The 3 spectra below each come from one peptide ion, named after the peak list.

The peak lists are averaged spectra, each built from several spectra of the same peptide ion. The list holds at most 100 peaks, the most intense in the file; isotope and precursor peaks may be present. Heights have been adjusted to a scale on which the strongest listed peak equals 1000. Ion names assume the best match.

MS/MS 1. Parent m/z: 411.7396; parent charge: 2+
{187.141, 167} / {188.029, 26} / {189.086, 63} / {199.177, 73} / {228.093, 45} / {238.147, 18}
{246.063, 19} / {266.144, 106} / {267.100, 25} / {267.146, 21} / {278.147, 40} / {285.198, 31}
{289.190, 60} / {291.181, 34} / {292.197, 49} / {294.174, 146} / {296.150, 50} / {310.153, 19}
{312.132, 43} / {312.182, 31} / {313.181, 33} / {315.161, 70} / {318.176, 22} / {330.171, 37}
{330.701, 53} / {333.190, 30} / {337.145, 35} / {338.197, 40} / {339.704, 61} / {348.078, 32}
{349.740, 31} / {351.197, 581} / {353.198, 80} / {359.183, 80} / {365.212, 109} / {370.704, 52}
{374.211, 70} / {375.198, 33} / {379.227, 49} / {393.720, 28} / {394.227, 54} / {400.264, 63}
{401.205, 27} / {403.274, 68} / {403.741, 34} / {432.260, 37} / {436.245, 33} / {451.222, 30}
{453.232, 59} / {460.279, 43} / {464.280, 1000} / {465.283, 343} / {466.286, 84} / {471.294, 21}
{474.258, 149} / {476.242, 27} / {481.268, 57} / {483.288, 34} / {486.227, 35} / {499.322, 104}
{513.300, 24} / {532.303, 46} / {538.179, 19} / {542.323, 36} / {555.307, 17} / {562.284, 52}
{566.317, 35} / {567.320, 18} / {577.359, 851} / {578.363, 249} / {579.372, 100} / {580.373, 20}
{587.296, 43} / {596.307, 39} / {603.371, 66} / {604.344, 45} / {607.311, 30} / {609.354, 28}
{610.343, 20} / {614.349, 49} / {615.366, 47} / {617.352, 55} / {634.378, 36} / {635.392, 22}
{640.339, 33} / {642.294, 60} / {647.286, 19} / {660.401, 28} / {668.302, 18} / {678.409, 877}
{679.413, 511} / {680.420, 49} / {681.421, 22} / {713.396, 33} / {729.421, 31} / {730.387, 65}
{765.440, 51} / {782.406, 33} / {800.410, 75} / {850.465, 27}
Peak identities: 294.174 = y2; 351.197 = y3; 464.280 = y4; 577.359 = y5; 289.190 = y5++; 678.409 = y6; 339.704 = y6++; 765.440 = y7; 359.183 = b4; 333.190 = y3-H2O; 660.401 = y6-H2O; 330.701 = y6-H2O++; 374.211 = y7-H2O++; 228.093 = b3-H2O; 189.086 = int(ST); 318.176 = int(LGF); 465.283 = y4 isotope; 466.286 = y4 2nd isotope; 578.363 = y5 isotope; 579.372 = y5 2nd isotope; 580.373 = y5 3rd isotope; 679.413 = y6 isotope; 680.420 = y6 2nd isotope; 681.421 = y6 3rd isotope
Suggested sequence: GSTLLGFK - almost certain
Elemental formula: C38H63N9O11

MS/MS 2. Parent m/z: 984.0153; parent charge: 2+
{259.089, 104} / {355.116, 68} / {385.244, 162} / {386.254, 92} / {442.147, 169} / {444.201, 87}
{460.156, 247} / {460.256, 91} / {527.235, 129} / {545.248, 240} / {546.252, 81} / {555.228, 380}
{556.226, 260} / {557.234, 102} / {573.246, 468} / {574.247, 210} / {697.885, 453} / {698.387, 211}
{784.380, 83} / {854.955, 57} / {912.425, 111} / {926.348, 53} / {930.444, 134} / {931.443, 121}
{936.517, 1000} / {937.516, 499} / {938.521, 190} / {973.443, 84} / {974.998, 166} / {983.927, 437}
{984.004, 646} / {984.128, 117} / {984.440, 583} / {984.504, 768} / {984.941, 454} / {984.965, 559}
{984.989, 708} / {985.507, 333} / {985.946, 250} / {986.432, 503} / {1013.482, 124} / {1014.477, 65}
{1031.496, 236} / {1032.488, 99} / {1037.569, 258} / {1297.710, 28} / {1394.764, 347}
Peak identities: 385.244 = y3; 936.517 = y8; 1037.569 = y9; 1297.710 = y11; 1394.764 = y12; 697.885 = y12++; 854.955 = y15++; 259.089 = b2; 460.156 = b4; 573.246 = b5; 930.444 = b8; 1031.496 = b9; 460.256 = y8-NH3++; 355.116 = b3-H2O; 442.147 = b4-H2O; 555.228 = b5-H2O; 912.425 = b8-H2O; 1013.482 = b9-H2O; 545.248 = a5; 974.998 = parent-H2O++; 984.004 = parent++; 444.201 = int(ENSL); 546.252 = a5 isotope; 556.226 = b5-H2O isotope; 557.234 = b5-H2O 2nd isotope; 574.247 = b5 isotope; 698.387 = y12++ isotope; 931.443 = b8 isotope; 937.516 = y8 isotope; 938.521 = y8 2nd isotope; 984.504 = parent++ isotope; 984.989 = parent++ 2nd isotope; 985.507 = parent++ 3rd isotope; 1014.477 = b9-H2O isotope; 1032.488 = b9 isotope
Suggested sequence: EENSLPLFTPPQTQPLR - highly likely
Elemental formula: C88H139N23O28

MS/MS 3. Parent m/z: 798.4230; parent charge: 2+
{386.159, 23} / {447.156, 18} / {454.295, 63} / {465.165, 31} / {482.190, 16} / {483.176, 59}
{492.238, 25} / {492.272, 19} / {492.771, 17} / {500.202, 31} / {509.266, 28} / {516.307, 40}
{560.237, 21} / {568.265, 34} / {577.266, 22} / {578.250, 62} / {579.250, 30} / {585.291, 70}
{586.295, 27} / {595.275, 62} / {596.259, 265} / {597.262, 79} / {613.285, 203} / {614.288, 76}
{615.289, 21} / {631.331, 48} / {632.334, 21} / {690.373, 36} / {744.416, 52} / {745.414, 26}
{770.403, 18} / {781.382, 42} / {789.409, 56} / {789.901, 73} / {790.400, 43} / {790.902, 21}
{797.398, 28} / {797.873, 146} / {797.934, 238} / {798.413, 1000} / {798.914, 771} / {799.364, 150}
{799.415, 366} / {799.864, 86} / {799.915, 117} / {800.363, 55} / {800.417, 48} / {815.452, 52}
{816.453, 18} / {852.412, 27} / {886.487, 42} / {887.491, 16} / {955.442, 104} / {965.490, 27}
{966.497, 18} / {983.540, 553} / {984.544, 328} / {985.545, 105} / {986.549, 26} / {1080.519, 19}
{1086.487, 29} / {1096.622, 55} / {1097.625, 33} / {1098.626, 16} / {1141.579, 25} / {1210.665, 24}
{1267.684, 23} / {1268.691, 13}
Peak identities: 516.307 = y4; 631.331 = y5; 744.416 = y6; 815.452 = y7; 886.487 = y8; 983.540 = y9; 492.272 = y9++; 1096.622 = y10; 1210.665 = y11; 1267.684 = y12; 386.159 = b5; 500.202 = b6; 613.285 = b7; 852.412 = b10; 965.490 = b11; 1080.519 = b12; 482.190 = b6-H2O; 483.176 = b6-NH3; 595.275 = b7-H2O; 596.259 = b7-NH3; 585.291 = a7; 789.409 = parent-H2O++; 789.901 = parent-NH3++; 798.413 = parent++; 492.771 = y9++ isotope; 586.295 = a7 isotope; 597.262 = b7-NH3 isotope; 614.288 = b7 isotope; 615.289 = b7 2nd isotope; 632.334 = y5 isotope; 745.414 = y6 isotope; 790.400 = parent-NH3++ isotope; 790.902 = parent-NH3++ 2nd isotope; 798.914 = parent++ isotope; 799.415 = parent++ 2nd isotope; 799.915 = parent++ 3rd isotope; 816.453 = y7 isotope; 887.491 = y8 isotope; 966.497 = b11 isotope; 984.544 = y9 isotope; 985.545 = y9 2nd isotope; 986.549 = y9 3rd isotope; 1097.625 = y10 isotope; 1098.626 = y10 2nd isotope; 1268.691 = y12 isotope
Suggested sequence: GPSSGNLPAALDVEIR - almost certain
Elemental formula: C68H114N20O24

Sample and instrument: The sample under study is from Zea mays. Frag. method: CID.